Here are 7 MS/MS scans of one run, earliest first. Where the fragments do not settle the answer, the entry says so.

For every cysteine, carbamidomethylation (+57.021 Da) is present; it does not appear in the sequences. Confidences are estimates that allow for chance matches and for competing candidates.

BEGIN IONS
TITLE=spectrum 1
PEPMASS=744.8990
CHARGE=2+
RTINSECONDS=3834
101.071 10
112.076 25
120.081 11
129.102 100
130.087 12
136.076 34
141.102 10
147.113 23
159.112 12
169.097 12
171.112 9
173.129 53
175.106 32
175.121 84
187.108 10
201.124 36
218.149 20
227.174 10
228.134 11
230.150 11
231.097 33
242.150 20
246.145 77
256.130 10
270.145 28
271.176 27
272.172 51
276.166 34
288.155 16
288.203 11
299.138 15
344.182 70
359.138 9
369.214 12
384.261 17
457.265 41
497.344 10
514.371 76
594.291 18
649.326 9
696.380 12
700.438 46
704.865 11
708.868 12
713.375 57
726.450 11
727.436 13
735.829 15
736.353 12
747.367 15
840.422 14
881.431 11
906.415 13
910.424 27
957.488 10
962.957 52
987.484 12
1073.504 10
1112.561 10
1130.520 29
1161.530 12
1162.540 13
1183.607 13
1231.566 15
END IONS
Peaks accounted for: 175.106: y1 +K[+27.9949], 246.145: y2 +A, 201.124: b2 +SI, 288.155: b3 +S, 228.134: y2-H2O, 957.488: y8-NH3, 270.145: b3-H2O, 369.214: b4-H2O, 1112.561: b10-H2O, 649.326: b12-NH3^2, 173.129: a2, 101.071: imm. Q
Best candidate: SISVQQEKETIAK[+27.9949] (20%) / SISVQQEK[+27.9949]ETIAK (15%)
Positional isomers that this scan does not fully resolve.

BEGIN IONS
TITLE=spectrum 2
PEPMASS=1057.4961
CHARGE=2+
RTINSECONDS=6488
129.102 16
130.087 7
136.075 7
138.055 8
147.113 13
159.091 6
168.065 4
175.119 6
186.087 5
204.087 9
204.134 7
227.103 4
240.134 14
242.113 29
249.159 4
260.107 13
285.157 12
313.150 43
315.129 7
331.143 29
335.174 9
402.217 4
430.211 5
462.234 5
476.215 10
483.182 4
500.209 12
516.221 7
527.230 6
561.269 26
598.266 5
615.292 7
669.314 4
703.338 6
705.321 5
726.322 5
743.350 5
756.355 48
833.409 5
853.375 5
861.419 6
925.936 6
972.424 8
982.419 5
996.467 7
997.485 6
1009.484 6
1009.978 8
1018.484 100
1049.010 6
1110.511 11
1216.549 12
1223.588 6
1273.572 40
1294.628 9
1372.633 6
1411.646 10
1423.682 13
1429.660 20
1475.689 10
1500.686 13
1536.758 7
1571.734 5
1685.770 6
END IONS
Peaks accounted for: 147.113: y1 +K, 462.234: y3 +WE, 705.321: y5 +QD, 833.409: y6 +K, 996.467: y7 +Y, 1411.646: y11, 242.113: b2 +[+27.9949]-VN, 313.150: b3 +A, 476.215: b4 +Y, 703.338: b6 +NL, 129.102: y1-H2O, 130.087: y1-NH3, 285.157: a3, 136.075: imm. Y, 159.091: imm. W
Best candidate: [+27.9949]-VNAYNLSDNVYKQDWEK (85%)

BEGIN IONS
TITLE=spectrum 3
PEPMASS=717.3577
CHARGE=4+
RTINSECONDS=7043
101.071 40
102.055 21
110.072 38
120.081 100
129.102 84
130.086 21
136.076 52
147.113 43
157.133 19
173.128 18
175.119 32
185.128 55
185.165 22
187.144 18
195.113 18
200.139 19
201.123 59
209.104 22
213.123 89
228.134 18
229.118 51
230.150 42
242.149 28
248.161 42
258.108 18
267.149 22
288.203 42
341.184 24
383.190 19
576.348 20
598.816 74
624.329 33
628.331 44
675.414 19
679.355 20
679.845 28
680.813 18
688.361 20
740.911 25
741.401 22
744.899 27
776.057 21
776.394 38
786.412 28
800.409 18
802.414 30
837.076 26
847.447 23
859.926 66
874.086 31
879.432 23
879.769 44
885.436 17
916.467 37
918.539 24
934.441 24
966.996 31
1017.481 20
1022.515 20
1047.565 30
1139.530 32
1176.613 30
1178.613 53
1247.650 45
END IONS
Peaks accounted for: 147.113: y1 +K, 248.161: y2 +T, 675.414: y6, 918.539: y8 +DK, 1047.565: y9 +E, 1176.613: y10 +E, 1247.650: y11 +A, 624.329: y11^2, 688.361: y12^2 +Q, 744.899: y13^2 +L, 802.414: y14^2 +D, 859.926: y15^2 +D, 916.467: y16^2 +L, 966.996: y17^2 +T, 776.057: y20^3 +HQQ, 885.436: y23^3 +QEA, 213.123: b2 +[+27.9949]-AL, 341.184: b3 +Q, 934.441: b8, 129.102: y1-H2O, 130.086: y1-NH3, 230.150: y2-H2O, 679.355: y12-H2O^2, 679.845: y12-NH3^2, 1022.515: y18-NH3^2, 195.113: b2-H2O, 1017.481: b9-H2O, 680.813: b12-H2O^2, 185.128: a2, 201.123: internal LD-CO, 209.104: internal AH, 229.118: internal LD, 242.149: internal LQ, 258.108: internal QE, 101.071: imm. Q, 102.055: imm. E, 110.072: imm. H, 776.394: y20^3 13C
Best candidate: [+27.9949]-ALQEAHQQTLDDLQAEEDKVNTLTK (60%)

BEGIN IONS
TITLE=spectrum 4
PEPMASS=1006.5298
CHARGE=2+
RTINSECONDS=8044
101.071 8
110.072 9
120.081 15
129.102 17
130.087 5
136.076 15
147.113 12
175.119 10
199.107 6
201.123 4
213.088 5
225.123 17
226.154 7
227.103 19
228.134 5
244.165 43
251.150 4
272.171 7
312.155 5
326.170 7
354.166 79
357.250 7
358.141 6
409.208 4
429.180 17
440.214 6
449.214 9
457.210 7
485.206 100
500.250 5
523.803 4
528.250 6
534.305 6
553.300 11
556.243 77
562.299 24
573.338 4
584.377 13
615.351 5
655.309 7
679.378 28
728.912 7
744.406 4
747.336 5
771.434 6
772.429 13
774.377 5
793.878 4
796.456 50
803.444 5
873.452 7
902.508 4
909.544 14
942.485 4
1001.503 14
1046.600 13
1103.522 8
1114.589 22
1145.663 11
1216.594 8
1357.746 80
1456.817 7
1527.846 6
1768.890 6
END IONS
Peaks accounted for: 147.113: y1 +K, 244.165: y2 +P, 357.250: y3 +L, 584.377: y5 +VQ, 796.456: y7 +PD, 909.544: y8 +L, 1046.600: y9 +H, 523.803: y9^2, 1145.663: y10 +V, 573.338: y10^2, 1357.746: y12 +PD, 679.378: y12^2, 1456.817: y13 +V, 728.912: y13^2, 1527.846: y14 +A, 225.123: b2 +[+27.9949]-VP, 354.166: b3 +E, 485.206: b4 +M, 556.243: b5 +A, 655.309: b6 +V, 1103.522: b10, 1216.594: b11 +L, 1768.890: b16, 129.102: y1-H2O, 130.087: y1-NH3, 226.154: y2-H2O, 326.170: a3, 457.210: a4, 528.250: a5, 199.107: internal PE-CO, 213.088: internal PD, 227.103: internal PE, 228.134: internal VQ, 251.150: internal HL, 312.155: internal VPD, 358.141: internal PEM, 429.180: internal PEMA, 440.214: internal PDVQ, 449.214: internal PDVH, 553.300: internal PDVQL, 562.299: internal PDVHL, 101.071: imm. Q, 110.072: imm. H
Best candidate: [+27.9949]-VPEMAVPDVHLPDVQLPK (90%)

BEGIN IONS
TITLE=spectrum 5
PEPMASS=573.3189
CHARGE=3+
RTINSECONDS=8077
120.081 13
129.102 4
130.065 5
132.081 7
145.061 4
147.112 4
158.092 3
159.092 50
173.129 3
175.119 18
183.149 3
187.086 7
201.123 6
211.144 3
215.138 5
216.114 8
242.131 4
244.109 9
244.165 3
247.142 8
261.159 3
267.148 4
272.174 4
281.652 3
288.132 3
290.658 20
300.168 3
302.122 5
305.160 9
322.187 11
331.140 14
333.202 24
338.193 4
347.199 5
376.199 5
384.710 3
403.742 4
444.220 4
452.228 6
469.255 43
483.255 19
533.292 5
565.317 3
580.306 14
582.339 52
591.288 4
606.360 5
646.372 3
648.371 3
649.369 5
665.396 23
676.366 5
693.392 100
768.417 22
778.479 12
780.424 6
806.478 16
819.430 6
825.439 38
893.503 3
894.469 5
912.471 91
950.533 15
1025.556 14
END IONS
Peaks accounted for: 175.119: y1 +R, 322.187: y2 +F, 469.255: y3 +F, 582.339: y4 +L, 768.417: y5 +W, 384.710: y5^2, 825.439: y6 +G, 912.471: y7 +S, 1025.556: y8 +I, 483.255: b4, 242.131: b4^2, 580.306: b5 +P, 290.658: b5^2, 693.392: b6 +L, 347.199: b6^2, 806.478: b7 +I, 403.742: b7^2, 893.503: b8 +S, 950.533: b9 +G, 158.092: y1-NH3, 305.160: y2-NH3, 452.228: y3-NH3, 565.317: y4-NH3, 376.199: y5-NH3^2, 894.469: y7-H2O, 281.652: b5-H2O^2, 676.366: b6-NH3, 338.193: b6-H2O^2, 665.396: a6, 778.479: a7, 145.061: internal SG, 173.129: internal IS-CO, 183.149: internal PL-CO, 201.123: internal IS, 211.144: internal PL, 216.114: internal GW-CO, 244.109: internal GW, 261.159: internal LF, 272.174: internal WL-CO, 300.168: internal WL, 331.140: internal SGW, 444.220: internal ISGW, 120.081: imm. F, 159.092: imm. W
Best candidate: NPK[+14.0157]EPLISGWLFFR (60%) / NPKE[+14.0157]PLISGWLFFR (30%)
Positional isomers that this scan does not fully resolve.

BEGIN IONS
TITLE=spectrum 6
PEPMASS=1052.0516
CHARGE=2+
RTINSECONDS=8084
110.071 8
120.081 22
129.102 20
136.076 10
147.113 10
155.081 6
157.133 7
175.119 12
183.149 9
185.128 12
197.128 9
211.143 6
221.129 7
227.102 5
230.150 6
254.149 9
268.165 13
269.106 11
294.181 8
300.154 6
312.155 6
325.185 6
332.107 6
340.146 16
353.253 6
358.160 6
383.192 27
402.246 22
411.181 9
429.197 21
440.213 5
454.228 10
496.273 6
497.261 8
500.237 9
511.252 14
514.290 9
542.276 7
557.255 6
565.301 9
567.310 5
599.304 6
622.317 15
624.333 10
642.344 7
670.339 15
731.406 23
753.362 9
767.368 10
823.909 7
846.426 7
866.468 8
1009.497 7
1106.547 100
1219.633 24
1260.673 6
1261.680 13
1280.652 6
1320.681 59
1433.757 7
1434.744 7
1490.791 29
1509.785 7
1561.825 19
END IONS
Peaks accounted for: 175.119: y1 +R, 402.246: y3 +QV, 731.406: y6 +TLD, 846.426: y7 +D, 1009.497: y8 +Y, 1106.547: y9 +P, 1219.633: y10 +L, 1320.681: y11 +T, 1433.757: y12 +I, 1490.791: y13 +G, 1561.825: y14 +A, 185.128: b2 +AL, 300.154: b3 +S[+27.9949], 429.197: b4 +E, 542.276: b5 +I, 670.339: b7 +AG, 866.468: b9-H2O, 157.133: a2, 514.290: a5, 642.344: a7, 183.149: internal LP-CO, 211.143: internal LP, 358.160: internal LS[+27.9949]E, 136.076: imm. Y
Best candidate: ALS[+27.9949]EIAGITLPYDTLDQVR (45%) / [+27.9949]-ALSEIAGITLPYDTLDQVR (40%)
Positional isomers that this scan does not fully resolve.

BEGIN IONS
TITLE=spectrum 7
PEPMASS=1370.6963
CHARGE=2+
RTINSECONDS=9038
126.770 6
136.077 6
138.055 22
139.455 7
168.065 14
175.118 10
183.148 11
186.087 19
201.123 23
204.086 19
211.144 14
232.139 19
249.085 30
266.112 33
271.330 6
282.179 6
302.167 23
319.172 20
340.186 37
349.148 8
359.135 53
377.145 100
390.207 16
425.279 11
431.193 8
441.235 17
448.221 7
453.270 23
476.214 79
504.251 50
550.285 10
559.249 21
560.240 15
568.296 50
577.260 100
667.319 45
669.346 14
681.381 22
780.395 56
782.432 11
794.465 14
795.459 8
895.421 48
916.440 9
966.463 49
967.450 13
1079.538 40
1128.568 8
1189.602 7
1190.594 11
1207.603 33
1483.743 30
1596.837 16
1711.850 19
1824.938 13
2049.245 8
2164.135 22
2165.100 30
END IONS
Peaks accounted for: 175.118: y1 +R, 232.139: y2 +G, 319.172: y3 +S, 390.207: y4 +A, 504.251: y5 +N, 667.319: y6 +Y, 780.395: y7 +L, 895.421: y8 +D, 966.463: y9 +A, 1079.538: y10 +L, 1207.603: y11 +Q, 1483.743: y13 +LY, 1596.837: y14 +I, 1711.850: y15 +D, 1824.938: y16 +I, 2164.135: y19 +PLE, 249.085: b2 +[+27.9949]-YG, 377.145: b3 +Q, 476.214: b4 +V, 577.260: b5 +T, 916.440: b8 +PLE, 1189.602: y11-H2O, 1190.594: y11-NH3, 359.135: b3-H2O, 559.249: b5-H2O, 560.240: b5-NH3, 349.148: a3, 183.148: internal PL-CO, 186.087: internal GQ, 201.123: internal VT, 211.144: internal PL, 340.186: internal PLE, 441.235: internal TPLE, 453.270: internal PLEI, 568.296: internal PLEID, 681.381: internal PLEIDI, 136.077: imm. Y
Best candidate: [+27.9949]-YGQVTPLEIDILYQLADLYNASGR (90%)

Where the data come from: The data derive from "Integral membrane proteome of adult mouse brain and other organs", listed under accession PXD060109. Sample organism: Mus musculus. Label-free quantitative proteomics of integral membrane fractions from brain and other organs of adult wild-type mice, used to compare the abundance of calcium transport systems (PMCA, NCX, SERCA) across tissues. There is one run per tissue. The sample: genotype: wild type; material: skeletal muscle; extract: integral membrane fraction (carbonate-extracted); time: adult. The peptides come from proteins digested with trypsin.